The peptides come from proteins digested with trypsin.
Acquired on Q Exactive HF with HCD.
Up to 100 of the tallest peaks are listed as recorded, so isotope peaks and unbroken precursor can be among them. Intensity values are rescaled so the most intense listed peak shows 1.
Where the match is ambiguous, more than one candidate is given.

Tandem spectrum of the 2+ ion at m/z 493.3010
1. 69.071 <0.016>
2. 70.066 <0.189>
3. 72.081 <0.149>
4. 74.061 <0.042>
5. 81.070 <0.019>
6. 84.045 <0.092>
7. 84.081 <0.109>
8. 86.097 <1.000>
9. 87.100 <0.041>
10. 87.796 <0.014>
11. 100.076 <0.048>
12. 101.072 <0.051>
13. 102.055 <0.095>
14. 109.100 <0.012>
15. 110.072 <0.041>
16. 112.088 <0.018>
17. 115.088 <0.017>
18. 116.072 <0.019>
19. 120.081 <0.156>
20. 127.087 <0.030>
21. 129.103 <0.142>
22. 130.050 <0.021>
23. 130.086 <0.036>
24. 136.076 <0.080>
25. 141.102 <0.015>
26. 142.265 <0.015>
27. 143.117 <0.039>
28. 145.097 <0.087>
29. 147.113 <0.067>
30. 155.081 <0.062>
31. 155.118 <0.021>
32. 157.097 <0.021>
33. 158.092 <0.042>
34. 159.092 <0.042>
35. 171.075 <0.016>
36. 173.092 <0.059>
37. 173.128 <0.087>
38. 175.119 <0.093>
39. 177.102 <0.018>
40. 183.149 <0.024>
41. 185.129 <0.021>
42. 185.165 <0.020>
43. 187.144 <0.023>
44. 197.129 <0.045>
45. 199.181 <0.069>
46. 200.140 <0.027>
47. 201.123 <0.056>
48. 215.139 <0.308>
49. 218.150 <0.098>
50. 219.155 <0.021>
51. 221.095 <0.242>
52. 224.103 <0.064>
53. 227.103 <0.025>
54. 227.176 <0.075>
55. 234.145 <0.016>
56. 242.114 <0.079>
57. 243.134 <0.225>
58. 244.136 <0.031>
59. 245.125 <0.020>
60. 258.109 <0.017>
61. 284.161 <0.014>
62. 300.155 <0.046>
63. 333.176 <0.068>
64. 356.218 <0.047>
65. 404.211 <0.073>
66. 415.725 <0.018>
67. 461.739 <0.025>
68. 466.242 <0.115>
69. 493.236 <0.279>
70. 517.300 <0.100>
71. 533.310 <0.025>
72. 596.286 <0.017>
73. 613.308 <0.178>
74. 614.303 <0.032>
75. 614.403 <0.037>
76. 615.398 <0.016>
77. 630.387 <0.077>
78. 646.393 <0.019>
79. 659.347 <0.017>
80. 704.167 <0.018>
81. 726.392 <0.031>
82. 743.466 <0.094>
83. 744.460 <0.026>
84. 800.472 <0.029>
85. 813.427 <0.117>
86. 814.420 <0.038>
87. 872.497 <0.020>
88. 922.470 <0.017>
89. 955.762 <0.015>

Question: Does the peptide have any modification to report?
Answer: No, there is none to report.

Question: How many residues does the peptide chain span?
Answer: It contains 9 residues.

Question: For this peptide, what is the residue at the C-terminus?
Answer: It is lysine (K).

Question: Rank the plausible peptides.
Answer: LELLLADAK 0.99

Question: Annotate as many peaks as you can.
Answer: 147.113 [y1]; 218.150 [y2]; 333.176 [y3]; 404.211 [y4]; 517.300 [y5]; 630.387 [y6]; 743.466 [y7]; 872.497 [y8]; 243.134 [b2]; 356.218 [b3]; 129.103 [y1-H2O]; 130.086 [y1-NH3]; 200.140 [y2-H2O]; 201.123 [y2-NH3]; 215.139 [a2]; 258.109 [ADA internal]; 300.155 [LAD internal]; 84.045 [immonium E-H2O]; 84.081 [immonium K-NH3]; 86.097 [immonium L/I]; 102.055 [immonium E]; 87.100 [immonium L/I 13C]; 219.155 [y2 13C]; 244.136 [b2 13C]

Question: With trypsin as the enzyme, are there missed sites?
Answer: None were missed.

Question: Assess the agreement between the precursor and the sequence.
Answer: Taking 493.3001 as the calculated m/z, the error equals +1.9 ppm.

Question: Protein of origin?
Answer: Uncharacterized protein (BN1205_001260, B6KHP1), residues 446 to 454.

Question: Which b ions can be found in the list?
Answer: b2 and b3.